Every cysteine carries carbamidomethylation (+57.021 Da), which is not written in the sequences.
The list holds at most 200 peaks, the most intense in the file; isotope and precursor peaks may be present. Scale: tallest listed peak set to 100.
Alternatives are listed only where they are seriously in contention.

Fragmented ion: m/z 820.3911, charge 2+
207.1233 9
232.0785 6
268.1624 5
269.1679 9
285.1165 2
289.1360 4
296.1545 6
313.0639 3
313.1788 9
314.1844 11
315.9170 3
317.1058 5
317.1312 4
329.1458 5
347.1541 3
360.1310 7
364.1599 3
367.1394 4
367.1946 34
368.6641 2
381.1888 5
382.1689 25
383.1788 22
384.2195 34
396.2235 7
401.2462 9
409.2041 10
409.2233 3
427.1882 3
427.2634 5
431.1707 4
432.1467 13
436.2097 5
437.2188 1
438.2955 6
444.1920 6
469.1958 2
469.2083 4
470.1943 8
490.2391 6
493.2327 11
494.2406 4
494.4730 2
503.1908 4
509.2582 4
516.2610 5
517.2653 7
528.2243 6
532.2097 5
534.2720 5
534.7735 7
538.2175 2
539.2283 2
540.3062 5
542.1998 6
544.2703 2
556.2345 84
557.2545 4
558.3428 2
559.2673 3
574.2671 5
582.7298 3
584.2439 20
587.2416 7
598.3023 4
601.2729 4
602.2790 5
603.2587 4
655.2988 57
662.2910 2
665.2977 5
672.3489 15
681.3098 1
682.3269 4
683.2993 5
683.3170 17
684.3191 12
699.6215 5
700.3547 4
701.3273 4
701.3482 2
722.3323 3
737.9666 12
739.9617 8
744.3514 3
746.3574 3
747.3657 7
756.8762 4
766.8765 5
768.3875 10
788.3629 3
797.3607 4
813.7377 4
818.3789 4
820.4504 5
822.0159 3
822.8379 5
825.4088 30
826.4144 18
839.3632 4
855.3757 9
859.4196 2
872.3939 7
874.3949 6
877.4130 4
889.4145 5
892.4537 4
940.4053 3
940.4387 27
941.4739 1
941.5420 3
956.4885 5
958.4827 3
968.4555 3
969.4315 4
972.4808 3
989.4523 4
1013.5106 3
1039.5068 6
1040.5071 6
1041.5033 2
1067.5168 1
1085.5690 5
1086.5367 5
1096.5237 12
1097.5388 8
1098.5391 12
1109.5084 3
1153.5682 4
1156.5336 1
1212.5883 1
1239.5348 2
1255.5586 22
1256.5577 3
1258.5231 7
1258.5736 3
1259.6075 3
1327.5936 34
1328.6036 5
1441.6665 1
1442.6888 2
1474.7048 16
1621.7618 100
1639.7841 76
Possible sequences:
* QALACGVDGIVSSPHE (confidence 0.50)
* QAIACGVDGIVSSPHE (confidence 0.50)
Leucine and isoleucine cannot be told apart here.
Precursor neutral mass: 1638.768 Da
Fragment annotation (first sequence): 556.2345 = y5, 655.2988 = y6, 367.1946 = b4-NH3, 384.2195 = b4, 1327.5936 = y13, 825.4088 = y8, 940.4387 = y9, 382.1689 = y3, 584.2439 = b6-NH3, 826.4144 = y8 isotope, 683.3170 = b7-NH3, 1474.7048 = b15-H2O, 672.3489 = a7, 684.3191 = b7-NH3 isotope, 1096.5237 = y11, 768.3875 = y7, 855.3757 = b9-NH3, 872.3939 = b9, 747.3657 = y15-H2O²⁺, 1040.5071 = y10 isotope, 296.1545 = b3-NH3, 1039.5068 = y10, 329.1458 = int GVDG, 1328.6036 = y13 isotope, 601.2729 = b6, 700.3547 = b7, 797.3607 = b8-H2O, 469.2083 = y4, 1153.5682 = b12-H2O, 682.3269 = b7-H2O, 364.1599 = y3-H2O, 968.4555 = b10-NH3, 285.1165 = y2, 1041.5033 = y10 2nd isotope, 538.2175 = y5-H2O, 1067.5168 = b11-NH3

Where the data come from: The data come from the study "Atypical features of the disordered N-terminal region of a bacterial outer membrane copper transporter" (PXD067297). The origin of the sample is Caulobacter vibrioides NA1000. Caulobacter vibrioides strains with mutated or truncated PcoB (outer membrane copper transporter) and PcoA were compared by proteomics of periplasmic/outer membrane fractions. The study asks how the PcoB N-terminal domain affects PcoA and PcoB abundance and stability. The digesting enzyme was trypsin. For these measurements the instrument was timsTOF Pro.